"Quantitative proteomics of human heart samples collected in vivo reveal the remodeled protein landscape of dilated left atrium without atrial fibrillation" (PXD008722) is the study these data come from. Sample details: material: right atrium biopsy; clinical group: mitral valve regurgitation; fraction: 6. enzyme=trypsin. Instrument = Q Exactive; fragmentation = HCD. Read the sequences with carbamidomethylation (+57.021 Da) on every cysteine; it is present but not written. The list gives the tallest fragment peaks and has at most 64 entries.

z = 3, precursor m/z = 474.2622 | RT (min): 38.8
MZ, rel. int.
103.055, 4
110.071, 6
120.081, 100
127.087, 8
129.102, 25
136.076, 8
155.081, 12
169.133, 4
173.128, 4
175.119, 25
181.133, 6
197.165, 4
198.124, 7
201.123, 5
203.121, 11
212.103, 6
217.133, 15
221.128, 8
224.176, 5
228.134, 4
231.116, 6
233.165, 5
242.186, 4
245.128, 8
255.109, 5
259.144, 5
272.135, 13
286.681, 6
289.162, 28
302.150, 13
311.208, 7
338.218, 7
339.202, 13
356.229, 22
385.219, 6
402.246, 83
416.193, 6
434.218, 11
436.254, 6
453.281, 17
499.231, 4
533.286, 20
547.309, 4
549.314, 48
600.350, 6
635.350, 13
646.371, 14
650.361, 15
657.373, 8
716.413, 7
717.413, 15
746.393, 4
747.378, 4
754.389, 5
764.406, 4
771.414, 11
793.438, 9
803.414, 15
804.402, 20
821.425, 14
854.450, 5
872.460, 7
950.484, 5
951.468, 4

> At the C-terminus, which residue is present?
R (arginine).

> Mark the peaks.
y1 +R: 175.119
y2 +N: 289.162
y3 +L: 402.246
y4 +F: 549.314
y5 +T: 650.361
y6 +N: 764.406
y7 +G: 821.425
b2 +KL: 242.186
b3 +N: 356.229
b4 +P: 453.281
b5 +F: 600.350
b6 +G: 657.373
b7 +N: 771.414
b8 +T: 872.460
y2-NH3: 272.135
y3-NH3: 385.219
y6-H2O: 746.393
y6-NH3: 747.378
y7-H2O: 803.414
y7-NH3: 804.402
y8-H2O: 950.484
y8-NH3: 951.468
b2-H2O: 224.176
b3-H2O: 338.218
b3-NH3: 339.202
b4-NH3: 436.254
b7-NH3: 754.389
b8-H2O: 854.450
int NP: 212.103
int PF-CO: 217.133
int LN: 228.134
int PF: 245.128
int NPFG: 416.193
imm(F): 120.081

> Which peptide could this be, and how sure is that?
#1 KLNPFGNTFLNR [very strong, 99%]
Likely co-fragmented peptide: GPFLVAMGR, 2+, precursor 474.26. Ions: b2 155.081, b3 302.150, y4 434.218, y5 533.286, y6 646.371, y7 793.438